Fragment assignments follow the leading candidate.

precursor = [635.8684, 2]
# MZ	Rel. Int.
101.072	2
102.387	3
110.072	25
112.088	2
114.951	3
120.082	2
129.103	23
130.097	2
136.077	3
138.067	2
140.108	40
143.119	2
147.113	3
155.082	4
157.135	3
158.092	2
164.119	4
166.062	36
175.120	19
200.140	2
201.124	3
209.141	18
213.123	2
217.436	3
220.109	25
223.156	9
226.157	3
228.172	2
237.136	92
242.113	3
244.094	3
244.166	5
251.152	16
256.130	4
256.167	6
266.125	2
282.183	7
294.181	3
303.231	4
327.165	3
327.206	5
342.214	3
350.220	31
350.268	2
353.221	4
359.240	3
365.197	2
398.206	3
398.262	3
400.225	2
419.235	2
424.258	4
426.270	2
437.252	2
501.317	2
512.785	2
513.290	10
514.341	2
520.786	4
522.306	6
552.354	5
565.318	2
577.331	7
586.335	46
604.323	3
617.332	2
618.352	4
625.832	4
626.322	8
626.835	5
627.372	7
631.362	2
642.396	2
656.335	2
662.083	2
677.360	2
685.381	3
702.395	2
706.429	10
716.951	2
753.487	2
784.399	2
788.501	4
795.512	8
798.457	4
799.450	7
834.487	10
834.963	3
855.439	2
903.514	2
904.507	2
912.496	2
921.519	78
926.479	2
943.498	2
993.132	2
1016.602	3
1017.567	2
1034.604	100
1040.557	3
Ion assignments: y_1 +R at 175.12, y_2 +K(prop) at 359.24, y_3 +Y at 522.31, y_4 +K(prop) at 706.43, y_5 +Q at 834.49, y_6 +S at 921.52, y_7 +L at 1034.60, y_8++ +H at 586.34, b_2 +VH at 237.14, b_3 +L at 350.22, b_4 +S at 437.25, b_7 +QK(prop)Y at 912.50, y_1-NH3 at 158.09, y_2-NH3 at 342.21, y_6-H2O at 903.51, y_7-H2O at 1016.60, y_8-H2O++ at 577.33, a_2 at 209.14, int. LS at 201.12, int. HL-CO at 223.16, int. HL at 251.15, immonium Q at 101.07, immonium H at 110.07, immonium R-NH3 at 112.09, immonium Y at 136.08
Likeliest peptide: VHLSQK(prop)YK(prop)R (0.90)
PTMs: propionylation on K6 and propionylation on K8
Precursor error: +2.3 ppm
Share of listed intensity explained: 58%
Backbone bonds with an ion: 8 of 8
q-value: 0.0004
Protein's organism: Homo sapiens
Neutral mass: 1269.722 Da
Order not shown by the fragments: none

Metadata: The sample derives from Homo sapiens. Conditions of this sample: strain: U2OS; material: cells (histone gel bands from total extract). Proteins were subjected to digestion with trypsin. Which instrument and fragmentation? Q Exactive HF and HCD.